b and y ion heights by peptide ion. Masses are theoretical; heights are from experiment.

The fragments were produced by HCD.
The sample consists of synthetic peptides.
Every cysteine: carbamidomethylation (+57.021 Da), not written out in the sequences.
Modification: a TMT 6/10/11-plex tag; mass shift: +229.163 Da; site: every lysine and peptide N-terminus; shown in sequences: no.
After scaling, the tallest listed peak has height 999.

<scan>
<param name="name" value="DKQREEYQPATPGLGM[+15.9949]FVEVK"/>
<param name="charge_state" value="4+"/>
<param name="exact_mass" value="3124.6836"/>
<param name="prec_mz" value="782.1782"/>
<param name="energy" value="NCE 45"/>
<x>345.197 376.276 415.572 469.926 475.344 493.811 512.612 544.963 558.332 568.642 602.325 604.387 622.854 702.455 703.455 747.415 759.396 768.415 808.419 816.941 850.524 852.459 902.983 980.020 1036.562 1065.073 1407.763</x>
<height>240 999 40 40 649 60 330 60 50 90 50 739 250 40 290 40 50 569 40 190 100 250 110 100 20 30 30</height>
<ion>"b1" "y1" "b6(3+)" "b7(3+)" "y2" "b4(2+)" "b8(3+)" "b9(3+)" "b5(2+)" "b10(3+)" "b11(3+)" "y3" "b6(2+)" "b2" "y4" "y12(2+)" "b16(3+)" "b8(2+)" "b17(3+)" "b9(2+)" "y5" "b10(2+)" "b11(2+)" "b13(2+)" "b14(2+)" "b15(2+)" "b7"</ion>
</scan>

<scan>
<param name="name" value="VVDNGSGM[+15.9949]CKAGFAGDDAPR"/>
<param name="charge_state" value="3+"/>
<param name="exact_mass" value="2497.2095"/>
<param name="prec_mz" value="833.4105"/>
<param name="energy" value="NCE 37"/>
<x>175.119 272.172 329.239 343.209 428.307 458.236 543.334 573.263 630.284 657.377 667.357 701.321 714.398 747.372 761.892 797.410 801.430 825.921 848.390 849.401 858.452 905.411 976.448 978.449 1005.487 1078.511</x>
<height>240 250 330 999 130 410 350 10 40 60 60 50 50 20 10 20 40 10 20 20 40 90 70 20 20 20</height>
<ion>"y1" "y2" "b1" "y3" "b2" "y4" "b3" "y5" "y6" "b4" "y11(2+)" "y7" "b5" "y12(2+)" "b10(2+)" "b11(2+)" "b6" "b12(2+)" "y8" "y14(2+)" "b7" "y9" "y10" "y17(2+)" "b8" "b17(2+)"</ion>
</scan>

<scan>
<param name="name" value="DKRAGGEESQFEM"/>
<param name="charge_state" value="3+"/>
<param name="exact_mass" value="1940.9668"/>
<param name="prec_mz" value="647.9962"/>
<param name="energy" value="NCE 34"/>
<x>150.058 279.101 345.197 426.169 429.782 493.811 522.322 651.364 694.880 758.910 799.396 832.444 896.965</x>
<height>659 70 270 20 50 20 20 280 410 999 20 180 110</height>
<ion>"y1" "y2" "b1" "y3" "b3(2+)" "b5(2+)" "b6(2+)" "b8(2+)" "b9(2+)" "b10(2+)" "y12(2+)" "b11(2+)" "b12(2+)"</ion>
</scan>